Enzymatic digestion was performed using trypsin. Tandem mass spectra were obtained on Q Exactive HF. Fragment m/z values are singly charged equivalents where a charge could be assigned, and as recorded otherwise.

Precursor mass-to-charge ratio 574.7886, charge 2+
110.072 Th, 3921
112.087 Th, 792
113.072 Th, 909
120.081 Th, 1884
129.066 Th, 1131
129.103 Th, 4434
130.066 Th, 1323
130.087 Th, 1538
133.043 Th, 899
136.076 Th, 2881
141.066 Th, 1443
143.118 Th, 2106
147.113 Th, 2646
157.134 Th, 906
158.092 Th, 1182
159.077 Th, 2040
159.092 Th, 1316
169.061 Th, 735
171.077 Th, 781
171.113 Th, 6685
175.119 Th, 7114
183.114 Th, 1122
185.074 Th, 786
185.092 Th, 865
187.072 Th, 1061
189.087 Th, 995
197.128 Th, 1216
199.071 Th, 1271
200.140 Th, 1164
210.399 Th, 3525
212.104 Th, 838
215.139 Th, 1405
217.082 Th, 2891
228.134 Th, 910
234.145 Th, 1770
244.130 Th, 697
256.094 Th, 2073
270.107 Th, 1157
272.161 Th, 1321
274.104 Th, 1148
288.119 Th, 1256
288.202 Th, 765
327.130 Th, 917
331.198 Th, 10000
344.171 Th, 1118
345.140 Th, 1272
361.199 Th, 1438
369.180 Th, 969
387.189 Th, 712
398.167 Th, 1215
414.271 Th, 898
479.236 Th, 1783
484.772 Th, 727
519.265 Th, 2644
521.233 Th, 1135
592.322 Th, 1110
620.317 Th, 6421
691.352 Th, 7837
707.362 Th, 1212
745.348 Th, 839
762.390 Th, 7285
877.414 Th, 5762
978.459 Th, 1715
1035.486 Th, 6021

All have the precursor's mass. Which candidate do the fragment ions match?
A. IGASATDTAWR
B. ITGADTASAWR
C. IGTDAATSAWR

Candidate C: IGTDAATSAWR. Per candidate, the matched b and y ions number 5 for A, 8 for B and 12 for C.

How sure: almost certain, 99%
Fragment matches: {"y1": 175.12, "y2": 361.20, "y4": 519.27, "y5": 620.32, "y6": 691.35, "y7": 762.39, "y8": 877.41, "y9": 978.46, "y10": 1035.49, "b2": 171.11, "b3": 272.16, "b4": 387.19, "y1-NH3": 158.09, "y2-NH3": 344.17, "b4-H2O": 369.18, "a2": 143.12, "internal GT-H2O": 141.07, "internal GT": 159.08, "internal TS-H2O": 171.08, "internal DA": 187.07, "internal TS": 189.09, "internal TD-H2O": 199.07, "internal TD": 217.08, "internal AAT": 244.13, "internal GTD-H2O": 256.09, "internal TDA-H2O": 270.11, "internal GTD": 274.10, "internal TDA": 288.12, "internal GTDA": 345.14, "imm R-NH3": 112.09, "imm W": 159.09}